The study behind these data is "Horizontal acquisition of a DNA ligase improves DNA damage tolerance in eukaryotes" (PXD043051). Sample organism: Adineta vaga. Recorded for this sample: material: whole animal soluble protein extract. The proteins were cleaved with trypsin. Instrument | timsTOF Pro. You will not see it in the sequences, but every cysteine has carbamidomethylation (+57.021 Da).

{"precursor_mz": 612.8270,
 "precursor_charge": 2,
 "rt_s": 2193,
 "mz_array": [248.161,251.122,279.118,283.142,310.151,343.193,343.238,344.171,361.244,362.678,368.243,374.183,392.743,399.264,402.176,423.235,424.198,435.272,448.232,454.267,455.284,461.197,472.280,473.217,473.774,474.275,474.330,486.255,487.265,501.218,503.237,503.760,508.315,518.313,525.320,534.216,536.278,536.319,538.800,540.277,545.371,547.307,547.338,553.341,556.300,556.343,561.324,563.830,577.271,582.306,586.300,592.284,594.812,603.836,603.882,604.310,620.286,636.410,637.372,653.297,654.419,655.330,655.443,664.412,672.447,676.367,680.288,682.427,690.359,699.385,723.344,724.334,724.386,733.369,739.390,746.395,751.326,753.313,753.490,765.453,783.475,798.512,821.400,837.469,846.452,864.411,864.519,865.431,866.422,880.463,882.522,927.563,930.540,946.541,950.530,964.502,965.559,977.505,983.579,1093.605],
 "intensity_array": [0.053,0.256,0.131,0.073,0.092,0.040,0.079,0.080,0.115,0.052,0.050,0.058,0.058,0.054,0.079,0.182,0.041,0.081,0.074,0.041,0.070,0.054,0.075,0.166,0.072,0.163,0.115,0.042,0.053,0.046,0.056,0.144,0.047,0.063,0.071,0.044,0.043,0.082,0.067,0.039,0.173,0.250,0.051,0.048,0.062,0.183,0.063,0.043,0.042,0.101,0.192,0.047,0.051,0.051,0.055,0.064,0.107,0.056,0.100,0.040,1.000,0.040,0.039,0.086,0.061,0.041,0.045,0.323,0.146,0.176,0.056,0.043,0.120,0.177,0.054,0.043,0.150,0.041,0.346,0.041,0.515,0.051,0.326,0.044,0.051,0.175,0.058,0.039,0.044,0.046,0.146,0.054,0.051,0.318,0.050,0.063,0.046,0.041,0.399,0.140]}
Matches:
- MFYTHAILTK: almost certain, 99%
Formula: C58H89N13O14S; Precursor error: +1.8 ppm; Share of listed intensity explained: 35%; Cleavages seen: 8 of 9; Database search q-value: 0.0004; Order not shown by the fragments: T9-K10
Peak assignments: y2 (248.161); a2 (251.122); b2 (279.118); internal THA (310.151); y3-H2O (343.238); y3 (361.244); internal AILT (399.264); internal YTH (402.176); internal THAI (423.235); internal HAIL (435.272); internal YTHA (473.217); y8++ (473.774); y4 (474.330); y5 (545.371); y9++ (547.307); prec-NH3++ (604.310); y6-H2O (664.412); b5 (680.288); y6 (682.427); b6 (751.326); y7 (783.475); b7 (864.411); y8 (946.541); y9 (1093.605)